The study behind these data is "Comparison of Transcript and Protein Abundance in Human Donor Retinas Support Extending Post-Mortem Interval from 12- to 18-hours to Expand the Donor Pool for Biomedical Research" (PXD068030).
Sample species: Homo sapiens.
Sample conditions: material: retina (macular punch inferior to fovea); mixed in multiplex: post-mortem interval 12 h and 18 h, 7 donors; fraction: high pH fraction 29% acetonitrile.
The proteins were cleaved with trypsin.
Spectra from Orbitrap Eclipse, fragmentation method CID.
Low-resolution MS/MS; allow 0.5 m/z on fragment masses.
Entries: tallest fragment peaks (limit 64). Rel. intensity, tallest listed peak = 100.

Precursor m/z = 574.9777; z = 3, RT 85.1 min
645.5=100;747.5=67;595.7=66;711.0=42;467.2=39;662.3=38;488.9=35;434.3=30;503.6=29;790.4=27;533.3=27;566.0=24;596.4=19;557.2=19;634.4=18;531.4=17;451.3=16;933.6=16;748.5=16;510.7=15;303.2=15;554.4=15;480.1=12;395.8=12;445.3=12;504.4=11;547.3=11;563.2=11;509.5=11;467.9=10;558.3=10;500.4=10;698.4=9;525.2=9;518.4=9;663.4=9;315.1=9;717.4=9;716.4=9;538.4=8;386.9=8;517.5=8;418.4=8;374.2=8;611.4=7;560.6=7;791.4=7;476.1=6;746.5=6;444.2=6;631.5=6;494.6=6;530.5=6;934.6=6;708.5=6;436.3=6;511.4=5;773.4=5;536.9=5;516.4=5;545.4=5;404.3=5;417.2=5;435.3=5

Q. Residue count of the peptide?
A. A total of 11 residues.

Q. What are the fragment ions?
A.
- y2, 303.2
- y6^2, 395.8
- b1, 404.3
- y3-NH3, 417.2
- y3, 434.3
- y3+i, 435.3
- b5^2, 467.2
- y7^2, 488.9
- y4-NH3, 516.4
- b6^2, 531.4
- y4, 533.3
- y8^2, 545.4
- b7^2, 595.7
- b3, 634.4
- b8^2, 645.5
- y5, 662.3
- y5+i, 663.4
- b9^2, 711.0
- b4, 747.5
- b4+i, 748.5
- y6-NH3, 773.4
- y6, 790.4
- y6+i, 791.4
- b5, 933.6
- b5+i, 934.6

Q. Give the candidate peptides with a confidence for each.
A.
* [TMTpro]-VTEIWQEVMQR (confidence 99%)

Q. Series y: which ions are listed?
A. y2, y3, y4, y5, y6, y7 and y8.

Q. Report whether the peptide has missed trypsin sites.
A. No missed cleavages.

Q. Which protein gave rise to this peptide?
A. Extracellular superoxide dismutase [Cu-Zn] (SOD3, P08294), residues 42 to 52.

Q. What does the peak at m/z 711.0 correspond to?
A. Ion: b9^2. m/z: 711.0. Corresponds to the first 9 residues (VTEIWQEVM), charge 2+.